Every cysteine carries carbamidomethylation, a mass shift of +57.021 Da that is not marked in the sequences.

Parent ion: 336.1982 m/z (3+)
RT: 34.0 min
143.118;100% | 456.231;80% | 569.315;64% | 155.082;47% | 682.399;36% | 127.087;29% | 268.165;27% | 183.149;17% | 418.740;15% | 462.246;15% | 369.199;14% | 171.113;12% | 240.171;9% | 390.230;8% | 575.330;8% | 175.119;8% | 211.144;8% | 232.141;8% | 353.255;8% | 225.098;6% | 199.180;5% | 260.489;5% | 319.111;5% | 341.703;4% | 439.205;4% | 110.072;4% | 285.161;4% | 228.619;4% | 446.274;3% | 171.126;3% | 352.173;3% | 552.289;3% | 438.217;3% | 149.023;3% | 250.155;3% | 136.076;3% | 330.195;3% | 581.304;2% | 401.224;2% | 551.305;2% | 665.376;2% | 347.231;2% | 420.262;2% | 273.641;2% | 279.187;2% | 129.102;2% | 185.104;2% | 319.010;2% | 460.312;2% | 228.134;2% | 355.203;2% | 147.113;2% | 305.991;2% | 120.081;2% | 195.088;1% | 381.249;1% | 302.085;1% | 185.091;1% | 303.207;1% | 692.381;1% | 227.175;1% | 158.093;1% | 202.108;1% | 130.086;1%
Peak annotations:
- a2, 143.118
- y4, 456.231
- y5, 569.315
- GP internal, 155.082
- y6, 682.399
- GP-CO internal, 127.087
- IGP internal, 268.165
- PL-CO internal, 183.149
- y8 2+, 418.740
- y3, 369.199
- b2, 171.113
- y7 2+, 390.230
- y1, 175.119
- PL internal, 211.144
- y2, 232.141
- SH internal, 225.098
- LI-CO internal, 199.180
- y7 3+, 260.489
- y6 2+, 341.703
- y4-NH3, 439.205
- Imm-H, 110.072
- y5 2+, 285.161
- y4 2+, 228.619
- y3-NH3, 352.173
- y5-NH3, 552.289
- y4-H2O, 438.217
- parent-H2O 3+, 330.195
- y5-H2O, 551.305
- y6-NH3, 665.376
- b5-H2O, 420.262
- y3 2+, 185.104
- b3, 228.134
- HG internal, 195.088
- IGPL internal, 381.249
- LI internal, 227.175
- y1-NH3, 158.093
Peptide candidates:
1. GIGPLISHGR: high
Elemental formula: C44H75N15O12 | Monoisotopic mass: 1005.5720 Da | Precursor mass error: +0.8 ppm | Matched intensity: 85% | Bonds covered: 8 of 9 | Organism: Homo sapiens

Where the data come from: The specimen is from Homo sapiens. Fragmentation was carried out by HCD.